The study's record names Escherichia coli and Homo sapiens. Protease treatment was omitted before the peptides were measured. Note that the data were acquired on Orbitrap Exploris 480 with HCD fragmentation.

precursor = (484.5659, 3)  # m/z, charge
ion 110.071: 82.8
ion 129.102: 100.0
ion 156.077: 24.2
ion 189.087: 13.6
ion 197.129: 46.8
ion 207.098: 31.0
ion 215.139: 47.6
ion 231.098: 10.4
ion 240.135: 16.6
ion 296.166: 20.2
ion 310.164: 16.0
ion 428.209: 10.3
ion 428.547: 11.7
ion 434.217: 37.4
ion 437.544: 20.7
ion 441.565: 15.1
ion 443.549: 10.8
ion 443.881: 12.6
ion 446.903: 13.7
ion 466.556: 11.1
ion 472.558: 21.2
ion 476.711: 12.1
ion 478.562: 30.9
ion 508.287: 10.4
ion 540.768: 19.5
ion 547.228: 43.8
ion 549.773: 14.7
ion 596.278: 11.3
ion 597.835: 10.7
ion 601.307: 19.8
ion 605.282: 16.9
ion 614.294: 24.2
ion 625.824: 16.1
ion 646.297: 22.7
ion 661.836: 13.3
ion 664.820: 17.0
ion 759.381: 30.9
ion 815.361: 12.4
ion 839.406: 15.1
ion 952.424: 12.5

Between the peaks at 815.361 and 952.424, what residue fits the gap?
The two peaks differ by 137.063; this matches histidine (H), residue mass 137.059.

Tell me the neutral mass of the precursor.
Taking the proton mass 1.00728 off the m/z and then multiplying by 3 gives 1450.676 Da.

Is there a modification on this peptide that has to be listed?
Negative.

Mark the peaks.
207.098 is y(2) +TS; 815.361 is y(7); 952.424 is y(8) +H; 476.711 is y(8)^2+; 540.768 is y(9)^2+ +K; 605.282 is y(10)^2+ +E; 661.836 is y(11)^2+ +L; 189.087 is y(2)-H2O; 596.278 is y(10)-H2O^2+; 310.164 is b(5)-H2O^2+; 839.406 is b(7)-H2O; 549.773 is b(9)-H2O^2+; 614.294 is b(10)-H2O^2+; 664.820 is b(11)-H2O^2+; 215.139 is a(2); 478.562 is p-H2O^3+; 231.098 is internal ET; 508.287 is internal LEKH; 110.071 is imm H

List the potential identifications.
ELEKHGYKMETS
Certainty: secure

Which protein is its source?
26S proteasome complex subunit SEM1 (SEM1, P60896, Homo sapiens), residues 59 to 70.

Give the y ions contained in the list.
y2, y7, y8, y9, y10 and y11.

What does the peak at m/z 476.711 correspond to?
m/z 476.711 represents y(8)^2+, namely the last 8 residues (HGYKMETS), charge 2+.